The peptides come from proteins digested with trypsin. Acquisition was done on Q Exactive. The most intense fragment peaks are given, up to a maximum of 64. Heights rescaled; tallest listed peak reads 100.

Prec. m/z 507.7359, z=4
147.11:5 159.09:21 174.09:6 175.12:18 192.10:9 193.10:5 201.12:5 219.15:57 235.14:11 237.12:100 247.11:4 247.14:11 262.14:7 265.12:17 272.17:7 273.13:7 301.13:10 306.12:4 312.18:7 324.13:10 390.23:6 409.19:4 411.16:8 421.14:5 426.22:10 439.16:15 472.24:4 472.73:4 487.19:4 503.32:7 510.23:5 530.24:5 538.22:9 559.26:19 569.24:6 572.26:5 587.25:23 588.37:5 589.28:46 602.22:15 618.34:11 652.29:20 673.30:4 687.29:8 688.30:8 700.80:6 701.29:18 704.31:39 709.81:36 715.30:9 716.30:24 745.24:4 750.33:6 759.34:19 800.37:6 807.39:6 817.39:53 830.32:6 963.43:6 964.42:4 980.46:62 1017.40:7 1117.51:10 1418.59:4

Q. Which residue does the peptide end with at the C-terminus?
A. Arginine (R).

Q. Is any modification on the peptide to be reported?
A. Yes, as follows: deamidation on N6.

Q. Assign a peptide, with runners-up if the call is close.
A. FVTYVN[Deamidated]GEHYIDYNHR (confident, 99%)

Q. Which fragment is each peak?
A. 237.12 is internal-TY-CO, 980.46 is y7, 219.15 is a2, 817.39 is y6, 589.28 is y4, 704.31 is y5, 709.81 is y11 2+, 652.29 is y10 2+, 559.26 is y8 2+, 759.34 is y12 2+, 175.12 is y1, 701.29 is y11-NH3 2+, 265.12 is internal-TY, 439.16 is internal-N[Deamidated]GEH, 247.14 is b2, 1117.51 is y8, 324.13 is internal-GEH, 426.22 is y3, 301.13 is internal-HY, 687.29 is y5-NH3, 312.18 is y2, 273.13 is y6 3+, 700.80 is y11-H2O 2+, 963.43 is y7-NH3, 800.37 is y6-NH3, 750.33 is y12-H2O 2+, 201.12 is internal-VT, 572.26 is y4-NH3, 306.12 is internal-GEH-H2O, 487.19 is internal-GEHY, 409.19 is y3-NH3, 247.11 is internal-TY-H2O

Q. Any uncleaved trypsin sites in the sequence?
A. No missed cleavages.

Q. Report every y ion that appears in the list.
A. y1, y2, y3, y4, y5, y6, y7, y8, y10, y11 and y12.

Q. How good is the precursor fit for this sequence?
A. The theoretical m/z is 507.7366, which gives an error of -1.4 ppm.